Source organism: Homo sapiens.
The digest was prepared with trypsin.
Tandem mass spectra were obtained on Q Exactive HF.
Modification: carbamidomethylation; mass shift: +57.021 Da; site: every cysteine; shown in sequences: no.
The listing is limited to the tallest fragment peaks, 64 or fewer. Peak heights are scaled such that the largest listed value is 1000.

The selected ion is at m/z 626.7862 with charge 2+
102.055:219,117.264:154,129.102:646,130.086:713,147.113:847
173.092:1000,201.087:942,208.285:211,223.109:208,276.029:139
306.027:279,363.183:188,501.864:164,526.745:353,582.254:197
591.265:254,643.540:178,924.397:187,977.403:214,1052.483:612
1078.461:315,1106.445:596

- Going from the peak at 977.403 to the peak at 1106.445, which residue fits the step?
  The difference is 129.042, which corresponds to glutamate (E), residue mass 129.043.

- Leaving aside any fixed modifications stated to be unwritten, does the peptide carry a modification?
  No, none to report.

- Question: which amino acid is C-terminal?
  K (lysine).

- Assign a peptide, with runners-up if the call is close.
  1) AEEESRSTSEK (near certain, 98%)

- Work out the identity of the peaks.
  102.055 imm. E, 129.102 y1-H2O+, 130.086 y1-NH3+, 147.113 y1+, 173.092 a2+, 201.087 b2+, 363.183 y3+, 526.745 y9++, 582.254 y10-H2O++, 591.265 y10++, 977.403 b9+, 1052.483 y9+, 1078.461 a10+, 1106.445 b10+

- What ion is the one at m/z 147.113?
  It is y1+ at m/z 147.113: the last residue (K), charge 1+.

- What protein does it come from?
  Plectin (PLEC, Q15149), residues 1911 to 1921.